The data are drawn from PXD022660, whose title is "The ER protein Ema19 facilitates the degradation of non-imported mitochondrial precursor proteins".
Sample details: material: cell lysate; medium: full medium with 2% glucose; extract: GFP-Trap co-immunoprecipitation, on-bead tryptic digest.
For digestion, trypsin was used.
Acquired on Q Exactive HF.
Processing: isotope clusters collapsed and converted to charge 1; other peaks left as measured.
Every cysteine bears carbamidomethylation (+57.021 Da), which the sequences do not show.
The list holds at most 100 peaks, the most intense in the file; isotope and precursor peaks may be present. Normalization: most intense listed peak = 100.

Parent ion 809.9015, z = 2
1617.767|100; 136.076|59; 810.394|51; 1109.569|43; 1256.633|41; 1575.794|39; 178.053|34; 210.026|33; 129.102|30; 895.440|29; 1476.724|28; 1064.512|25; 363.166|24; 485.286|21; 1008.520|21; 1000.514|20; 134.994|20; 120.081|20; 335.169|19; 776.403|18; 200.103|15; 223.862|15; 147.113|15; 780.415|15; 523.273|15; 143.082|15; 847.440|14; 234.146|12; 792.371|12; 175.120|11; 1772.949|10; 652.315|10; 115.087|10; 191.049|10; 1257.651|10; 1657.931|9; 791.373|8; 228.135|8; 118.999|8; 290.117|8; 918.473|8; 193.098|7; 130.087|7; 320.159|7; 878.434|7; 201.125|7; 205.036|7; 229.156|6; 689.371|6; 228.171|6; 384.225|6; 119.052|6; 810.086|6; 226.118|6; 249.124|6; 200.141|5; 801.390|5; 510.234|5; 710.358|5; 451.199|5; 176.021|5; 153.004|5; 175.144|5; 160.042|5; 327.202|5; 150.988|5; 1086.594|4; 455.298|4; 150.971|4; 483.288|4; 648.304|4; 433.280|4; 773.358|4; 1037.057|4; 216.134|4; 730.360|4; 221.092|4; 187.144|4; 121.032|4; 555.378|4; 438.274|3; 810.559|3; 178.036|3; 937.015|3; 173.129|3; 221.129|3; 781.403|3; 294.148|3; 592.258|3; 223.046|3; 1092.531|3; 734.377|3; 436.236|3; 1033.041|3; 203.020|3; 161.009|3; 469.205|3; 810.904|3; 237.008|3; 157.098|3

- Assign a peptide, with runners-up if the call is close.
  [Carbamyl]-VGYFTLDKESTTSK - probable

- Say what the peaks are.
  147.113	y1
234.146	y2
436.236	y4
523.273	y5
652.315	y6
780.415	y7
895.440	y8
1008.520	y9
1109.569	y10
1256.633	y11
710.358	y12++
1476.724	y13
143.082	b1
200.103	b2
363.166	b3
510.234	b4
129.102	y1-H2O
130.087	y1-NH3
216.134	y2-H2O
1092.531	y10-NH3
730.360	y13-NH3++
115.087	a1
335.169	a3
801.390	prec-NH3++
469.205	int. GYFT
120.081	immonium F
136.076	immonium Y

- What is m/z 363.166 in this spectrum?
  The peak at m/z 363.166 is b3: the first 3 residues (VGY), charge 1+.

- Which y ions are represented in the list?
  y1, y2, y4, y5, y6, y7, y8, y9, y10, y11, y12 and y13.

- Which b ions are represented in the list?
  b1, b2, b3 and b4.